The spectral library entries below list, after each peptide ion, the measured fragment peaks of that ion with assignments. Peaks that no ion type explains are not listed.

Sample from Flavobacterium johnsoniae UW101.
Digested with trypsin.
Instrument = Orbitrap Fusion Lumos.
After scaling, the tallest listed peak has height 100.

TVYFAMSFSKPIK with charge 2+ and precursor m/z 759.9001
129.10, 26% y1-H2O
130.09, 8% y1-NH3
136.07, 56% immonium Y
147.11, 19% y1
173.13, 100% a2
183.15, 7% internal PI-CO
201.12, 52% b2
211.14, 7% internal PI
216.13, 28% internal SK
283.14, 38% internal YF-CO
311.14, 25% internal YF
357.25, 34% y3
364.19, 19% b3
382.17, 21% internal YFA
485.34, 10% y4
572.37, 8% y5
659.84, 6% y11++
719.44, 10% y6
806.48, 21% y7
937.52, 23% y8
1008.55, 34% y9
1155.62, 16% y10
1318.68, 21% y11
Conf.: confident, 99%

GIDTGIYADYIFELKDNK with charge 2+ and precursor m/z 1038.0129
171.11, 45% b2
244.13, 24% y2-NH3
256.09, 65% internal DTG-H2O
261.16, 72% y2
274.10, 57% internal DTG
286.14, 28% b3
350.13, 42% internal YAD
376.18, 49% y3
390.20, 23% internal IFE
392.18, 27% internal DYI
416.21, 47% a5
426.20, 58% b5-H2O
444.21, 100% b5
486.26, 32% y4-H2O
487.25, 27% y4-NH3
504.28, 72% y4
617.36, 58% y5
728.39, 28% y6-H2O
746.40, 31% y6
893.47, 99% y7
1006.55, 24% y8
1169.61, 29% y9
1170.62, 41% y9 iso1
1284.64, 47% y10
1355.68, 68% y11
1518.74, 87% y12
1688.83, 23% y14
Conf.: confident, 99%

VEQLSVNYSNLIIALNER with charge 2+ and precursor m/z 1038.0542
175.12, 39% y1
201.12, 24% a2
214.15, 20% internal QL-CO
229.12, 29% b2
240.10, 23% internal EQ-H2O
242.15, 15% internal QL
258.11, 18% internal EQ
315.17, 14% internal SNL
357.18, 88% b3
418.20, 22% y3
470.26, 12% b4
531.29, 33% y4
539.28, 14% b5-H2O
602.32, 64% y5
715.41, 57% y6
828.49, 38% y7
941.57, 16% y8
1055.62, 15% y9
1056.61, 18% y9 iso1
1142.65, 70% y10
1305.71, 43% y11
1419.75, 100% y12
1518.82, 40% y13
1605.84, 71% y14
Conf.: confident, 99%